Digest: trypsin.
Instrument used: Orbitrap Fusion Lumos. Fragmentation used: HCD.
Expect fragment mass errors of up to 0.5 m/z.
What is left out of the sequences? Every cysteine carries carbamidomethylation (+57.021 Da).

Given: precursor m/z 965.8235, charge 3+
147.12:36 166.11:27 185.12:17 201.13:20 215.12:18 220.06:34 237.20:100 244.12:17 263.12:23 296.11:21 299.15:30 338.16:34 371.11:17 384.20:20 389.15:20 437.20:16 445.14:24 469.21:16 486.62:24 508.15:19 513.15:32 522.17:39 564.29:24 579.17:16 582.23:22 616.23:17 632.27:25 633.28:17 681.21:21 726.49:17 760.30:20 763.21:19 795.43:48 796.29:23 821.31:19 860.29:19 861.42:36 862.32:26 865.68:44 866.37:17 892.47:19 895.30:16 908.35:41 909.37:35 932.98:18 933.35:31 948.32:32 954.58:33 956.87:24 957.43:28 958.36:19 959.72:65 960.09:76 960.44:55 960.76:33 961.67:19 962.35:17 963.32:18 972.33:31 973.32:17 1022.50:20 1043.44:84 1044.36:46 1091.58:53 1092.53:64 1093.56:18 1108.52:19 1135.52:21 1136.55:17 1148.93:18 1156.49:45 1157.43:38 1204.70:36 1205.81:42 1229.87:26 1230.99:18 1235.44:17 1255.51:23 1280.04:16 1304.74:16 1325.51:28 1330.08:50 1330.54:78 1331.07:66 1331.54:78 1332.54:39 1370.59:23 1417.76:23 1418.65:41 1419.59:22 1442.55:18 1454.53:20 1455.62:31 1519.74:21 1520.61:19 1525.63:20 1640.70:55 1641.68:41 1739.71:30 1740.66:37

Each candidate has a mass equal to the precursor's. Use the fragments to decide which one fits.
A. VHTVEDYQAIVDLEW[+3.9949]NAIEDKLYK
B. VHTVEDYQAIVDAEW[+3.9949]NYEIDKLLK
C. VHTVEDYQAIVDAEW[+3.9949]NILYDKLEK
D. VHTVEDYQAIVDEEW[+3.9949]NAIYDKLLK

Select C (VHTVEDYQAIVDAEW[+3.9949]NILYDKLEK). b and y ions matched: 26 for A, 27 for B, 30 for C and 26 for D.

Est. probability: 85%
Marked peaks:
147.12 y1
389.15 y3
632.27 y5
795.43 y6
908.35 y7
1135.52 y9
1325.51 y10
1454.53 y11
1525.63 y12
763.21 y12²⁺
1640.70 y13
821.31 y13²⁺
1739.71 y14
962.35 y16²⁺
1108.52 y18²⁺
1229.87 y20²⁺
1280.04 y21²⁺
1330.54 y22²⁺
932.98 y23³⁺
237.20 b2
338.16 b3
437.20 b4
681.21 b6
972.33 b8
486.62 b8²⁺
1043.44 b9
522.17 b9²⁺
1156.49 b10
1255.51 b11
1370.59 b12
371.11 y3-H2O
960.09 prec-H2O³⁺
796.29 y6 M+1
973.32 b8 M+1
1044.36 b9 M+1
1136.55 y9 M+1
1157.43 b10 M+1
1641.68 y13 M+1
1740.66 y14 M+1